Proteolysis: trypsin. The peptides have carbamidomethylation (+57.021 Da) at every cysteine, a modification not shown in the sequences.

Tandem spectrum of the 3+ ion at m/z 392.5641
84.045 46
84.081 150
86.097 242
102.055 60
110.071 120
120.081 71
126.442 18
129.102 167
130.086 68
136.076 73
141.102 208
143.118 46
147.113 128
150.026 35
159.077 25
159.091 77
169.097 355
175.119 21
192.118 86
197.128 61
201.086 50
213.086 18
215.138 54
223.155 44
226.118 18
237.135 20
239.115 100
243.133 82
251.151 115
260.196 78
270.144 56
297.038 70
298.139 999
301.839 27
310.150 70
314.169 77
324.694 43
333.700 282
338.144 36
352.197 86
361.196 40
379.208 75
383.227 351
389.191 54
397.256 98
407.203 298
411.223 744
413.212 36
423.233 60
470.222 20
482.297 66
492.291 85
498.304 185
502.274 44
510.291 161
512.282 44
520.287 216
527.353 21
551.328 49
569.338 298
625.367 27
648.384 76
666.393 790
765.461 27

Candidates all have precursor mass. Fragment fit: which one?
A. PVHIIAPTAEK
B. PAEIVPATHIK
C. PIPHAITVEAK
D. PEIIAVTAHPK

Selected: B, PAEIVPATHIK.

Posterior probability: 99%
Explained peaks: y1 = 147.113 | y2 = 260.196 | y3 = 397.256 | y4 = 498.304 | y5 = 569.338 | y6 = 666.393 | y6²⁺ = 333.700 | y7 = 765.461 | b2 = 169.097 | b3 = 298.139 | b4 = 411.223 | b5 = 510.291 | y1-H2O = 129.102 | y1-NH3 = 130.086 | y5-H2O = 551.328 | y6-H2O = 648.384 | y6-H2O²⁺ = 324.694 | a2 = 141.102 | a3 = 270.144 | a4 = 383.227 | a5 = 482.297 | internal VP = 197.128 | internal AE = 201.086 | internal EI-CO = 215.138 | internal HI-CO = 223.155 | internal TH = 239.115 | internal EI = 243.133 | internal HI = 251.151 | internal ATH = 310.150 | internal AEI = 314.169 | internal THI = 352.197 | internal PATH = 407.203 | internal ATHI = 423.233 | internal PATHI = 520.287 | imm. E-H2O = 84.045 | imm. K-NH3 = 84.081 | imm. L/I = 86.097 | imm. E = 102.055 | imm. H = 110.071